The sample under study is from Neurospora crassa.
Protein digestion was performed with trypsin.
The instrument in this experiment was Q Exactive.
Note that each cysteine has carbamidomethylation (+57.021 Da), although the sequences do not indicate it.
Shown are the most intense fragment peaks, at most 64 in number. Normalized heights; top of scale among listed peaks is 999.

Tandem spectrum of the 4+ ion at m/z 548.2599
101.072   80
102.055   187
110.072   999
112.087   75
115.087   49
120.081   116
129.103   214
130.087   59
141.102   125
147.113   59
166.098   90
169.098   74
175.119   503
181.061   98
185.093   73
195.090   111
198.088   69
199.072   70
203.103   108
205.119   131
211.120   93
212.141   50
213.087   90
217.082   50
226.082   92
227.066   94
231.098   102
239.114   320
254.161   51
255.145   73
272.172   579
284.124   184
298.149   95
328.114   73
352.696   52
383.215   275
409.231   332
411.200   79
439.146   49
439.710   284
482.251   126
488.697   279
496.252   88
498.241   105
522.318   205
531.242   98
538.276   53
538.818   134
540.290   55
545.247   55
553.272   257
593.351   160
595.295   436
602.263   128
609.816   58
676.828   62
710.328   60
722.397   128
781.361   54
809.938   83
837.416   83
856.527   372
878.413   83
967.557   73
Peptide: QDTEETVRKS[+79.9663]VDEALHPR
Confidence: 55%
Could also be: QDTEET[+79.9663]VRKSVDEALHPR 40%
The doubt is over which residue is modified.
Species: Neurospora crassa
Neutral mass: 2189.010 Da
Marked peaks, assuming the first: immonium H 110.072, y2 272.172, y1 175.119, y3 409.231, y4 522.318, immonium E 102.055, y5 593.351, y3^2 205.119, y6 722.397, internal-TE-CO 203.103, internal-TE 231.098, b2-NH3 227.066, b2-H2O 226.082, internal-TE-H2O 213.087, y12^3 496.252, y14-H3PO4^2 809.938, y7 837.416, a1 101.072, y10^3 411.200, immonium R-NH3 112.087, b3-NH3 328.114, y2-NH3 255.145, internal-DT-H2O 199.072, y6-H2O^2 352.696, y2-H2O 254.161, internal-DT 217.082